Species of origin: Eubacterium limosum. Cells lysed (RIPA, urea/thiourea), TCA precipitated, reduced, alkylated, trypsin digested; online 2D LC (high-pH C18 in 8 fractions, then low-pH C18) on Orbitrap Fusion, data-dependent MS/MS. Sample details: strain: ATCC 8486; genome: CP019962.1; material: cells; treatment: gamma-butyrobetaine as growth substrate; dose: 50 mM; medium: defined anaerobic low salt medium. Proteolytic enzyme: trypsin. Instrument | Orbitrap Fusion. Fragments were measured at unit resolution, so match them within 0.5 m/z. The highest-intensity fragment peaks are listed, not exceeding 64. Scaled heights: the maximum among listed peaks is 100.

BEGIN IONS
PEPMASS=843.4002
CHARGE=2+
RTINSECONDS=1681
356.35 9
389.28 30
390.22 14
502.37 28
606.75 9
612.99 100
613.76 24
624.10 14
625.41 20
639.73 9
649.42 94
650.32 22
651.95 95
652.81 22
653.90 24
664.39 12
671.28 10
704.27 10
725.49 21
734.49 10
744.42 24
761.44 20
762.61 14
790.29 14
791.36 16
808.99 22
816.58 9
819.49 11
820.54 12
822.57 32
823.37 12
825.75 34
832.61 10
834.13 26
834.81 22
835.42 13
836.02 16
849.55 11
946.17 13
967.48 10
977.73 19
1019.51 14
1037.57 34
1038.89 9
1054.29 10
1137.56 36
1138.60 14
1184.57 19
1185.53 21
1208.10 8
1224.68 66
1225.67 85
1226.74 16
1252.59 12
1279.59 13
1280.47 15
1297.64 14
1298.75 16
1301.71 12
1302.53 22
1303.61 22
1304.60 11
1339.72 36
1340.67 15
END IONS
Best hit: FAQSDC[+57.0215]QSIFLNQK
Match confidence: 0.99
PTMs: carbamidomethylation on C6
Precursor error: -1.2 ppm
Cleavages seen: 9 of 13
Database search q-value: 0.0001
Measured neutral mass: 1684.786 Da
Order taken from the database: F1-A2, S8-I9, N12-K14
What each peak is:
649.42: y5
1137.56: y9
1339.72: y11
1037.57: b9
389.28: y3
502.37: y4
744.42: y6-H2O
650.32: y5 M+1
977.73: y8
1184.57: b10
1340.67: y11 M+1
1138.60: y9 M+1
1019.51: b9-H2O
1297.64: b11
1279.59: b11-H2O
1252.59: y10
849.55: y7
734.49: y12++